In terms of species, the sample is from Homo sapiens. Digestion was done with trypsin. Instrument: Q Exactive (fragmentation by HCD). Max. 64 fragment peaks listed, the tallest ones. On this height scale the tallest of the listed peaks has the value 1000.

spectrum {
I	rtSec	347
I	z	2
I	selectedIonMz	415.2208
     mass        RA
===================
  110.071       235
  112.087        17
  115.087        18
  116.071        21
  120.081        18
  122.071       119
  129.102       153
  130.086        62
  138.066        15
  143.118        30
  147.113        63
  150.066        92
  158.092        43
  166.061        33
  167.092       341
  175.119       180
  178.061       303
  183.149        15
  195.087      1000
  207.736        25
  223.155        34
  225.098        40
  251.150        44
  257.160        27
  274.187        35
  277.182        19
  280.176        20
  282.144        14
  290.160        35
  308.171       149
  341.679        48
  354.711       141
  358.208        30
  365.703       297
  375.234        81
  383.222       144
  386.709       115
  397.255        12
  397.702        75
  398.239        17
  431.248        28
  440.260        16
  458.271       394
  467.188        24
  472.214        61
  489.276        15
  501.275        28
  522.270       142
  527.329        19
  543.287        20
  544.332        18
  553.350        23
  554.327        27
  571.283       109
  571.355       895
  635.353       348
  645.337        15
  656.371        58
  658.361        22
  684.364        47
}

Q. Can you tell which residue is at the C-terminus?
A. Arginine, symbol R.

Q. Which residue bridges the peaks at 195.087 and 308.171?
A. The match is leucine or isoleucine (L/I): gap 113.084, residue mass 113.084.

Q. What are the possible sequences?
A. GHLM[+15.9949]TVR, 99%

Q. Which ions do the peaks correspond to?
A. H immonium 110.07 | R-NH3 immonium 112.09 | y1-NH3 158.09 | a2 167.09 | y1 175.12 | b2 195.09 | internal-HL-CO 223.16 | internal-HL 251.15 | y2-NH3 257.16 | y2 274.19 | a3 280.18 | b3-H2O 290.16 | b3 308.17 | y6-CH4SO++ 354.71 | y3-NH3 358.21 | y3 375.23 | prec-CH4SO++ 383.22 | y6++ 386.71 | y4-CH4SO 458.27 | y4 522.27 | y5-CH4SO 571.36 | y5 635.35

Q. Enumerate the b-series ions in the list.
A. b2 and b3.

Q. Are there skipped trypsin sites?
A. No.

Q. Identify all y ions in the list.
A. y1, y2, y3, y4, y5 and y6.

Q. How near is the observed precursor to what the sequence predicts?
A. We calculate m/z 415.2211, so the error is -0.7 ppm.